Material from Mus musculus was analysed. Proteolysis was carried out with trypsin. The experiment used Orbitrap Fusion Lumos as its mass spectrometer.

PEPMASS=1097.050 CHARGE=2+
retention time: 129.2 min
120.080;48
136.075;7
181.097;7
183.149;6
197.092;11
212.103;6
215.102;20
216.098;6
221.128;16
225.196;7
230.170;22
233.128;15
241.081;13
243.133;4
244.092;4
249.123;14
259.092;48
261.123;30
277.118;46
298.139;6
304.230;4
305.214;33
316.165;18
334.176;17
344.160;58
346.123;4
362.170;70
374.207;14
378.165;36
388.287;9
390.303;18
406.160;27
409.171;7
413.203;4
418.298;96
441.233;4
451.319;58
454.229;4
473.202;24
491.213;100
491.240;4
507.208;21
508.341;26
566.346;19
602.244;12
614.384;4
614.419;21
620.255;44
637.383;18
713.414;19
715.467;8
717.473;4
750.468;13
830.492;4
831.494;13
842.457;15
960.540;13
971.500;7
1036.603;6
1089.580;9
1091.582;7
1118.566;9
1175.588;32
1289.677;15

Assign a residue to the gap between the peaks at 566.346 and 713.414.
A difference of 147.068 is observed; it matches phenylalanine (F), residue mass 147.068.

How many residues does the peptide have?
16 residues long.

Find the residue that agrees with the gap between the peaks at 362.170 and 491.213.
The match is glutamate (E): gap 129.043, residue mass 129.043.

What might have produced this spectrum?
(ac)-ATFEEVSVLGFEEFDK(tmtpro)
Certainty: 99%

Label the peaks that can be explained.
451.319 (y1); 566.346 (y2); 713.414 (y3); 842.457 (y4); 971.500 (y5); 1118.566 (y6); 1175.588 (y7); 215.102 (b2); 362.170 (b3); 491.213 (b4); 620.255 (b5); 197.092 (b2-H2O); 344.160 (b3-H2O); 473.202 (b4-H2O); 602.244 (b5-H2O); 334.176 (a3); 221.128 (int. TF-CO); 241.081 (int. EE-H2O); 249.123 (int. TF); 259.092 (int. EE); 277.118 (int. FE); 378.165 (int. TFE); 406.160 (int. FEE); 507.208 (int. TFEE); 120.080 (imm(F)); 305.214 (whole tag)
Another precursor seems to contribute: (tmtpro)-IPVTDEEQTNVPYIYAIGDILEGK(tmtpro)/3 at m/z 1095.93, with 508.341 (y2); 614.419 (b3); 637.383 (y3); 715.467 (b4); 750.468 (y4); 830.492 (b5)